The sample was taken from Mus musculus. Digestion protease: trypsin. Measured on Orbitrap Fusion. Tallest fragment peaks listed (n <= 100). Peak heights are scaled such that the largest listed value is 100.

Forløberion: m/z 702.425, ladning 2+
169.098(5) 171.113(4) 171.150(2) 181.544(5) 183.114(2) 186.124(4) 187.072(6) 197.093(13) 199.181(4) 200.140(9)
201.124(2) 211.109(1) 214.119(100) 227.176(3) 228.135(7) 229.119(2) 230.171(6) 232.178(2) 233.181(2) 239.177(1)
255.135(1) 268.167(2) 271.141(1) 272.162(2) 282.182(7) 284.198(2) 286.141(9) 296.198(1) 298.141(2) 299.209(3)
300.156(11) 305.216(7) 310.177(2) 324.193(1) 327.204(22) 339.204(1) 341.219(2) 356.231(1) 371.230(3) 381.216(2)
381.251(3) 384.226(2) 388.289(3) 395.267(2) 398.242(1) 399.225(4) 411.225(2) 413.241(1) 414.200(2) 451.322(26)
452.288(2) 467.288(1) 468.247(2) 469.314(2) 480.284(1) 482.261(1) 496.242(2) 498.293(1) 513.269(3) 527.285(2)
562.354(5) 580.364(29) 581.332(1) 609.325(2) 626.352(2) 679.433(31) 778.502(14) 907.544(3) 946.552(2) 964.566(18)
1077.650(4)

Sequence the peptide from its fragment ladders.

Precursor record: m/z 702.425 | charge 2+ | neutral mass 1402.835 Da.

y series (read from the C-terminus; start 19.018, water plus a proton):
y1 451.322: +432.304 = K(+304.21)
y2 580.364: +129.042 = E
y3 679.433: +99.069 = V
y4 778.502: +99.069 = V
y5 907.544: +129.042 = E
y6 964.566: +57.022 = G
y7 1077.650: +113.084 = L/I
Step from the last y ion to MH+: 326.19 = a gap (residues unknown)

b series, read from the N-terminus, starting from a proton (1.007):
b2 214.119: +213.112 = a gap, perhaps G + R, or N + V
b3 327.204: +113.085 = L/I
b(n) 626.352: +299.148 = a gap, perhaps L/I + W

These singly charged ions give only part of the sequence: <213.112>LLGEVVEK[+304.2071]. Read L as L or I.

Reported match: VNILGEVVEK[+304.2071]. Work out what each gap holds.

VN weighs 213.111, for the gap of 213.112.
The whole peptide comes to 1402.836 Da, against 1402.835 measured.

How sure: very high, 99%
Annotated peaks:
171.113 → internal-LG
186.124 → a2
187.072 → internal-GE
197.093 → b2-NH3
199.181 → internal-IL-CO
200.140 → internal-NI-CO
201.124 → internal-EV-CO
211.109 → internal-EV-H2O
214.119 → b2
227.176 → internal-IL
228.135 → internal-NI
229.119 → internal-EV
284.198 → internal-ILG
286.141 → internal-GEV
299.209 → a3
300.156 → internal-LGE
305.216 → intact tag
310.177 → b3-NH3
327.204 → b3
341.219 → internal-NIL
398.242 → internal-NILG
399.225 → internal-LGEV
413.241 → internal-ILGE
451.322 → y1
480.284 → b5-NH3
562.354 → y2-H2O
580.364 → y2
609.325 → b6-NH3
626.352 → b6
679.433 → y3
778.502 → y4
907.544 → y5
946.552 → y6-H2O
964.566 → y6
1077.650 → y7